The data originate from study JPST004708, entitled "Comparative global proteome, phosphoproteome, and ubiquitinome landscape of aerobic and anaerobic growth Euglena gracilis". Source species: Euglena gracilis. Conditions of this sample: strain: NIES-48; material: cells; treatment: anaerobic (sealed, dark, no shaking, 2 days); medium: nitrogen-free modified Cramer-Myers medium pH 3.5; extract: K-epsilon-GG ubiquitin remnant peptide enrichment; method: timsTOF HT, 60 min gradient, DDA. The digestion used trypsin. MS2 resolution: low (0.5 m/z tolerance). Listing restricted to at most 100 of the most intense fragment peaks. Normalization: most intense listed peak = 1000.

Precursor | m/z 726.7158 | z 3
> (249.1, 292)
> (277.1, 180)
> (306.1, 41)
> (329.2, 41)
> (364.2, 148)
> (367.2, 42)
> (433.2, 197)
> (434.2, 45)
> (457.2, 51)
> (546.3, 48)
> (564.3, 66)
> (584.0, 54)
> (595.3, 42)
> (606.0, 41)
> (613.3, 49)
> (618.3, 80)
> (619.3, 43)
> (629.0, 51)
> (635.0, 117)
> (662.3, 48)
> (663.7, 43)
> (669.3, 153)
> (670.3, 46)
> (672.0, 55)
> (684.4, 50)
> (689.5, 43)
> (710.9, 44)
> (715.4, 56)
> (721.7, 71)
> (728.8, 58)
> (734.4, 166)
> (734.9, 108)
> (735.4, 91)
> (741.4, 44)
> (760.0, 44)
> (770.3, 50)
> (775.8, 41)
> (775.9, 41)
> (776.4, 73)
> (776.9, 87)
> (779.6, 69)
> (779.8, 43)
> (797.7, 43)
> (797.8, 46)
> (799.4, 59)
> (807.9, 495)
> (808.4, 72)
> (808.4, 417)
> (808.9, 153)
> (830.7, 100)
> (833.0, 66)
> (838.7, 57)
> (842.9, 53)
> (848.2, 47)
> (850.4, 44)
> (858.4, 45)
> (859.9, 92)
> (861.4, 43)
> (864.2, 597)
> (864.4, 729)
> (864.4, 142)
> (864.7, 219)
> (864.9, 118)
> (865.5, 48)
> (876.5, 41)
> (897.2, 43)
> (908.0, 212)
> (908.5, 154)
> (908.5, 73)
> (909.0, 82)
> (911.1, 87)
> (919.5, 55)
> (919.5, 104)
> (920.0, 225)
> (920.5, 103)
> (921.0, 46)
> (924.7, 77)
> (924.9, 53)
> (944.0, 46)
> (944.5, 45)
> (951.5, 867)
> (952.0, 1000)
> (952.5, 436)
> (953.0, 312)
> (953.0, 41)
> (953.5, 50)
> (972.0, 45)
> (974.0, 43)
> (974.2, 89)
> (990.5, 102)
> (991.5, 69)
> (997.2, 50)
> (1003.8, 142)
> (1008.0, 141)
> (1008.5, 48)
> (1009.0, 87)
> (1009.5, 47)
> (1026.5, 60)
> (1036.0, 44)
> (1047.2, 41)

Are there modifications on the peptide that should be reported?
Yes, oxidation on M17.

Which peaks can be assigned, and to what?
249.1 = a2 | 277.1 = b2 | 364.2 = b3 | 433.2 = b4-H2O | 434.2 = b4-H2O isotope | 564.3 = b5 | 618.3 = y10-H2O 2+ | 635.0 = y16 3+ | 669.3 = y5 | 670.3 = y5 isotope | 734.4 = y12 2+ | 807.9 = y13 2+ | 864.4 = y14 2+ | 908.0 = y15 2+ | 920.0 = b16-H2O 2+ | 952.0 = y16 2+ | 1008.0 = y17 2+ | 1026.5 = y8

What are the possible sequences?
1. YLSSIFTLQVNDKPHLM(ox)R - 0.98